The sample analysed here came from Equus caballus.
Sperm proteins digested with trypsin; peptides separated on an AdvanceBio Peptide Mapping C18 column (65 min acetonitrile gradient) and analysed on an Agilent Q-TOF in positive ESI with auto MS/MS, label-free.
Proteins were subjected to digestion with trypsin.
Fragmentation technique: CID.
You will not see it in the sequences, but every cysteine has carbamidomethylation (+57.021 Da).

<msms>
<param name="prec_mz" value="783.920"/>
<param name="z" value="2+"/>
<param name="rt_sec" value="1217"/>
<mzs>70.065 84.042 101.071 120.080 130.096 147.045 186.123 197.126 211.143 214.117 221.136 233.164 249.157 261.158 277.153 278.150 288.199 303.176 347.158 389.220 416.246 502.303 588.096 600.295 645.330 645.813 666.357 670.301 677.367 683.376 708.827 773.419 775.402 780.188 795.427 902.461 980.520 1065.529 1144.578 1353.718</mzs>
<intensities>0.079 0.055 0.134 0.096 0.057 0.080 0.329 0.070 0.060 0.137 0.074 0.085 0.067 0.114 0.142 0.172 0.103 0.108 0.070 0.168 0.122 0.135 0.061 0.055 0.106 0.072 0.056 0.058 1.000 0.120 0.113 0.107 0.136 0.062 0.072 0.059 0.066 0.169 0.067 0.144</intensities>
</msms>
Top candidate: IFQIYEGTAQIQR
Est. probability: 90%
Chemical formula: C71H111N19O21; Intensity explained: 28%; Protein: Medium-chain specific acyl-CoA dehydrogenase, mitochondrial (ACADM, A0A3Q2HVF7); Precursor neutral mass: 1565.825 Da
Fragment matches: 101.071 = immonium Q, 120.080 = immonium F, 233.164 = a2, 261.158 = b2, 303.176 = y2, 389.220 = b3, 502.303 = b4, 645.330 = y11-NH3^2+, 773.419 = y7, 775.402 = p-NH3^2+, 902.461 = y8, 1065.529 = y9